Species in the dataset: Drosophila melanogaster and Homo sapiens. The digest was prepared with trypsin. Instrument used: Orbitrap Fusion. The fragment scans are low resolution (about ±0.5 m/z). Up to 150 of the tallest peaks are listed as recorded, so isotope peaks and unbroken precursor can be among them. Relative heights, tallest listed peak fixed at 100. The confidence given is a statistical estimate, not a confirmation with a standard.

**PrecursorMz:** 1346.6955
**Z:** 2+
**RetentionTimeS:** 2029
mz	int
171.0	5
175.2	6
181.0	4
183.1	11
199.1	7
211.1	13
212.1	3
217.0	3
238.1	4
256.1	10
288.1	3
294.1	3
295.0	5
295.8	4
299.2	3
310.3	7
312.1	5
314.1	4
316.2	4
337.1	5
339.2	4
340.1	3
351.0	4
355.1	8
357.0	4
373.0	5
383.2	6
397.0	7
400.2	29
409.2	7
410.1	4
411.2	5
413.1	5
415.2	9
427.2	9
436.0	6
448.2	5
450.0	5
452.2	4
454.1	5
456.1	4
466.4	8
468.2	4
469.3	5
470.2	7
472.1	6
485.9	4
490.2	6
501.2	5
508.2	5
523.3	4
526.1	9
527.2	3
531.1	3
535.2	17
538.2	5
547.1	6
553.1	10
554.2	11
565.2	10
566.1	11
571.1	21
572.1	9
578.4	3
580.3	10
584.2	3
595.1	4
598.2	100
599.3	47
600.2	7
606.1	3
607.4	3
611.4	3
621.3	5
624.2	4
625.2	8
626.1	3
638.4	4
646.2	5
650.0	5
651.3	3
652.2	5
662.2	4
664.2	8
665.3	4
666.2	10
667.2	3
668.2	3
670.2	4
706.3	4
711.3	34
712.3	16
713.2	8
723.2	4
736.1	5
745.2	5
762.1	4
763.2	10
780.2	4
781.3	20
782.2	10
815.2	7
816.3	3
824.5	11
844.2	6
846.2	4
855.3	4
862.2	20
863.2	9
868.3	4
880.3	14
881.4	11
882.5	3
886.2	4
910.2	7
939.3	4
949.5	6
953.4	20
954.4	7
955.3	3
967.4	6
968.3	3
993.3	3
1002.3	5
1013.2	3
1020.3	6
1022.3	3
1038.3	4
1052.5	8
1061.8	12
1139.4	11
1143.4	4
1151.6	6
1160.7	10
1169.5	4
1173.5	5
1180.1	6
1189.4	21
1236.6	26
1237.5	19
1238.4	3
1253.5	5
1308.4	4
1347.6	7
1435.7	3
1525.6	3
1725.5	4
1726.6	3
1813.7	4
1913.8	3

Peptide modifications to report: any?
No, none.

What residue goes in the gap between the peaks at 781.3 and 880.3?
The match is valine (V): gap 99.0, residue mass 99.1.

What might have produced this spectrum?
{"TDVGPTPIVSAMTDAPSVEILPTPQR": "almost certain, 99%"}

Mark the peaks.
217.0  b2+
316.2  b3+
355.1  b4-H2O+
373.0  b4+
400.2  y3+
470.2  b5+
501.2  y4+
553.1  b6-H2O+
571.1  b6+
572.1  b6+ iso1
580.3  y5-H2O+
598.2  y5+
599.3  y5+ iso1
668.2  b7+
711.3  y6+
712.3  y6+ iso1
763.2  b8-H2O+
781.3  b8+
782.2  b8+ iso1
824.5  y7+
862.2  b9-H2O+
863.2  b9-H2O+ iso1
880.3  b9+
939.3  a10+
953.4  y8+
954.4  y8+ iso1
967.4  b10+
968.3  b10+ iso1
1052.5  y9+
1061.8  y20++
1139.4  y10+
1160.7  y22++
1169.5  b12+
1189.4  y23++
1236.6  y11+
1237.5  y11+ iso1
1525.6  a16+

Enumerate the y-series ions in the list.
y3, y4, y5, y6, y7, y8, y9, y10, y11, y20, y22 and y23.

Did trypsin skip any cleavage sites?
No, none.

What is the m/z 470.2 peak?
The peak at m/z 470.2 is assigned to b5+, which represents the first 5 residues (TDVGP), charge 1+.

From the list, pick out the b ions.
b2, b3, b4, b5, b6, b7, b8, b9, b10 and b12.